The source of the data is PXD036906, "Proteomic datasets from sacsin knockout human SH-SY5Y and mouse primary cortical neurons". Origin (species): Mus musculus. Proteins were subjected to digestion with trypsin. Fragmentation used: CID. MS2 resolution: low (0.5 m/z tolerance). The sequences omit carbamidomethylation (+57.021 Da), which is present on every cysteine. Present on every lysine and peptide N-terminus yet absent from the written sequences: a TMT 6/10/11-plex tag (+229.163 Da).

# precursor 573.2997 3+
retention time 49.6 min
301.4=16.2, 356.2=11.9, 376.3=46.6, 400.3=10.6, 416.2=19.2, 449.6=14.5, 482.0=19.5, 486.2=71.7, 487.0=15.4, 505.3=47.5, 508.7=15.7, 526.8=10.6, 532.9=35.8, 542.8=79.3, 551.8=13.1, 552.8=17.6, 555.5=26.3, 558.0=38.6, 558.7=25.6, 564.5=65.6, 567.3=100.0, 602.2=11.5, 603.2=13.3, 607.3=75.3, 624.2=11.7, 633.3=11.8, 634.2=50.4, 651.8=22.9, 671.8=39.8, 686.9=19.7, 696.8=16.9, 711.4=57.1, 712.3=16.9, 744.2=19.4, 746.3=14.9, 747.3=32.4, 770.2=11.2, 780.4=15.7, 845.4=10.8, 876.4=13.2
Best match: ADAHSMELEEK
Assignment confidence: high, 99%
Not ruled out: none close
Modifications: only the fixed ones; Elemental formula: C67[13C]8H122N16[15N]2O25S; Precursor error: +0.8 ppm; Bonds covered: 8 of 10; Source protein: Secretogranin-1 (Chgb, P16014); Species: Mus musculus; Precursor neutral mass: 1716.877 Da; Residues the ladder does not order: A1-D2, A3-H4
Ion assignments:
301.4=16.2 "unknown", 356.2=11.9 "b5^2+", 376.3=46.6 "y1", 400.3=10.6 "unknown", 416.2=19.2 "b2", 449.6=14.5 "unknown", 482.0=19.5 "unknown", 486.2=71.7 "b7^2+", 487.0=15.4 "unknown", 505.3=47.5 "y2", 508.7=15.7 "unknown", 526.8=10.6 "unknown", 532.9=35.8 "unknown", 542.8=79.3 "b8^2+", 551.8=13.1 "unknown", 552.8=17.6 "unknown", 555.5=26.3 "unknown", 558.0=38.6 "unknown", 558.7=25.6 "unknown", 564.5=65.6 "unknown", 567.3=100.0 "parent-H2O^3+", 602.2=11.5 "unknown", 603.2=13.3 "unknown", 607.3=75.3 "b9^2+", 624.2=11.7 "b4", 633.3=11.8 "unknown", 634.2=50.4 "y3", 651.8=22.9 "y9^2+", 671.8=39.8 "b10^2+", 686.9=19.7 "unknown", 696.8=16.9 "unknown", 711.4=57.1 "b5", 712.3=16.9 "b5 M+1", 744.2=19.4 "unknown", 746.3=14.9 "unknown", 747.3=32.4 "y4", 770.2=11.2 "unknown", 780.4=15.7 "unknown", 845.4=10.8 "unknown", 876.4=13.2 "y5"